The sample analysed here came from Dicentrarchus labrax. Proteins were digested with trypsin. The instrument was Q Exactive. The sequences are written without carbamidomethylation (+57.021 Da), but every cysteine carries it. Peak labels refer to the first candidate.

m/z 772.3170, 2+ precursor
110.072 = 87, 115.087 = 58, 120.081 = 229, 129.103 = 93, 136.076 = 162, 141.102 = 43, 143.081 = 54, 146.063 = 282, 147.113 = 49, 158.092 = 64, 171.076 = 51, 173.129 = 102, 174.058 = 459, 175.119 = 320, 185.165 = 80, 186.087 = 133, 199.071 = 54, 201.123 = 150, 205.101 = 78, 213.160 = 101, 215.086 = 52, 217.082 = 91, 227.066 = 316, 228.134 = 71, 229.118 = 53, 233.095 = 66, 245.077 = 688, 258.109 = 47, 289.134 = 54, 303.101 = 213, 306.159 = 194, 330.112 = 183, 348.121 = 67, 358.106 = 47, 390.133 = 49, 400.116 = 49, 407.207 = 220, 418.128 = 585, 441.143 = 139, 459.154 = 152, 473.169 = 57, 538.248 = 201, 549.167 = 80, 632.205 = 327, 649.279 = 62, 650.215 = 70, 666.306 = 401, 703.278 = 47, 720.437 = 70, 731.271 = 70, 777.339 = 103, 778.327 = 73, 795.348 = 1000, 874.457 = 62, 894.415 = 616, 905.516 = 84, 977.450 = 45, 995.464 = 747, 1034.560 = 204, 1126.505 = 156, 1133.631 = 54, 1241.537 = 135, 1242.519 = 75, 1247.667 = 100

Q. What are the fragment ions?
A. y1 +R (175.119), y2 +M (306.159), y3 +T (407.207), y4 +M (538.248), y5 +Q (666.306), y6 +E (795.348), y7 +V (894.415), y8 +T (995.464), y9 +M (1126.505), y10 +D (1241.537), b1 +[Acetyl]-M (174.058), b2 +E (303.101), b3 +D (418.128), b4 +M (549.167), b5 +T (650.215), y1-NH3 (158.092), y2-NH3 (289.134), y5-NH3 (649.279), y6-H2O (777.339), y6-NH3 (778.327), y8-H2O (977.450), b3-H2O (400.116), b5-H2O (632.205), b6-H2O (731.271), a1 (146.063), a3 (390.133), int(TV-CO) (173.129), int(TV) (201.123), int(MT-CO) (205.101), int(MT-H2O) (215.086), int(ED-CO) (217.082), int(ED-H2O) (227.066), int(VE) (229.118), int(MT) (233.095), int(ED) (245.077), int(EQ) (258.109), int(DMT-H2O) (330.112), int(DMT) (348.121)

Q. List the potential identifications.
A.
- [Acetyl]-MEDMTVEQMTMR - near certain, 99%

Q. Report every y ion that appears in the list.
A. y1, y2, y3, y4, y5, y6, y7, y8, y9 and y10.

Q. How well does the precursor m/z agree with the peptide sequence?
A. The mass error is +0.5 ppm, as the calculated m/z is 772.3166.